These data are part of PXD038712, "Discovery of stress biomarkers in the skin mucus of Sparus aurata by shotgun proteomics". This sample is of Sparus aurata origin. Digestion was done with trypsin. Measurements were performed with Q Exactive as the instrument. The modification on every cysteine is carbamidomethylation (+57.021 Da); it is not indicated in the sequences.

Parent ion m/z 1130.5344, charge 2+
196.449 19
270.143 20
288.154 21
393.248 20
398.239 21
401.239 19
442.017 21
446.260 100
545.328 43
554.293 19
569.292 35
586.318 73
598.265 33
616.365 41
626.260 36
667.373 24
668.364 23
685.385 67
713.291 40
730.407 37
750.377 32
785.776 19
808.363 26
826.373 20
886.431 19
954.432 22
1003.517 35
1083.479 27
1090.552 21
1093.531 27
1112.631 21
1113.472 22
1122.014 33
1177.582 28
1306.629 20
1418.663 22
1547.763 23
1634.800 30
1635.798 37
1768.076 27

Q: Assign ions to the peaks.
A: 393.25 -> y3 +FVK; 750.38 -> y6 +NQD; 1003.52 -> y9 +GPV; 1090.55 -> y10 +S; 1177.58 -> y11 +S; 1306.63 -> y12 +E; 1547.76 -> y14 +LQ; 1634.80 -> y15 +S; 886.43 -> y16++ +H; 626.26 -> b5; 713.29 -> b6 +S; 826.37 -> b7 +L; 954.43 -> b8 +Q; 1083.48 -> b9 +E; 808.36 -> b7-H2O; 598.27 -> a5; 1122.01 -> prec-NH3++; 1635.80 -> y15 M+1

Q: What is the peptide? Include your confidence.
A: LDMEHSLQESSGPVNQDFVK, 99%

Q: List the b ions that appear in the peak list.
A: b5, b6, b7, b8 and b9.